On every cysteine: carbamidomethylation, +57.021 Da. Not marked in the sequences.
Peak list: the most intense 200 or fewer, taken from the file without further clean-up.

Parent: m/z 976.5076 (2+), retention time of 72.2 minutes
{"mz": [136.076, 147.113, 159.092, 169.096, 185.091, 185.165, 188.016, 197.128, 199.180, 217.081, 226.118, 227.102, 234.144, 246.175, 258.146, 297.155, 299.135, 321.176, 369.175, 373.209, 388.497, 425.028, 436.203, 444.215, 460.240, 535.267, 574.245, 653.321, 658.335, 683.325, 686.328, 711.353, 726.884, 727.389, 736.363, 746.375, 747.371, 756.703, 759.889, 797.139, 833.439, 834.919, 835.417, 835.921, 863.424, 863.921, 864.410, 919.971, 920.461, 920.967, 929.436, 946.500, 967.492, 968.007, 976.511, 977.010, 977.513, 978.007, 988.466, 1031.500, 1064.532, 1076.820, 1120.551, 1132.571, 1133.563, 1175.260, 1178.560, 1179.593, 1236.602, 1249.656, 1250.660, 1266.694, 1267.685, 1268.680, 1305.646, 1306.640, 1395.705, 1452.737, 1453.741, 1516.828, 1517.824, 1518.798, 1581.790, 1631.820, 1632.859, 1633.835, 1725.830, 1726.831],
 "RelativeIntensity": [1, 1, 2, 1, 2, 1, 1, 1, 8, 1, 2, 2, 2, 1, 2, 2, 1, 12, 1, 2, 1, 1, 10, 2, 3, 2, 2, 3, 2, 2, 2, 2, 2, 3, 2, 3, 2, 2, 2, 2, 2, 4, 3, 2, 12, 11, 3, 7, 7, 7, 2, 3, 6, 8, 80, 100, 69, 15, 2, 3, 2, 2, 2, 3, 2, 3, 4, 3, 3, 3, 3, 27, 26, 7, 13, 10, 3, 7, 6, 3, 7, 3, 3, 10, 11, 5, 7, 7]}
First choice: ILGSEGEPAFRFLVDSSK, probability 99%
Calculated mass: 1951.0051 Da; Bonds covered: 12 of 17; Protein: Probable glutathione peroxidase 8 (GPX8, Q8TED1); Order not fixed by the main ion series: P8-L13
Fragment assignments: y1 147.113, int PA 169.096, a2 199.180, int SE 217.081, int EP 227.102, y2 234.144, int LGS 258.146, y3 321.176, y4 436.203, y5 535.267, a7 658.335, b7 686.328, y13^2 726.884, y13^2 13C 727.389, y15^2 834.919, y15^2 13C 835.417, y15^2 13C2 835.921, y16^2 863.424, y16^2 13C 863.921, y17^2 919.971, precursor-H2O^2 967.492, precursor-NH3^2 968.007, precursor^2 976.511, precursor^2 13C 977.010, precursor^2 13C2 977.513, precursor^2 13C3 978.007, y11-NH3 1249.656, y11-NH3 13C 1250.660, y11 1266.694, y12 1395.705, y13 1452.737, y13 13C 1453.741, b14 1516.828, y14 1581.790, b15 1631.820, y16 1725.830, y16 13C 1726.831

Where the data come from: Source species: Homo sapiens. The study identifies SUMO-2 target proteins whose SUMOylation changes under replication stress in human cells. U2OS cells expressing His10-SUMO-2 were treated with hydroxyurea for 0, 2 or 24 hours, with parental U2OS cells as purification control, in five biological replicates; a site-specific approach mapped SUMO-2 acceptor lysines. The sample: strain: U2OS; treatment: hydroxyurea; time: 2 h; extract: His10-SUMO-2 conjugate purification (denaturing). Digestion was done with trypsin. For these spectra the fragmentation method was HCD.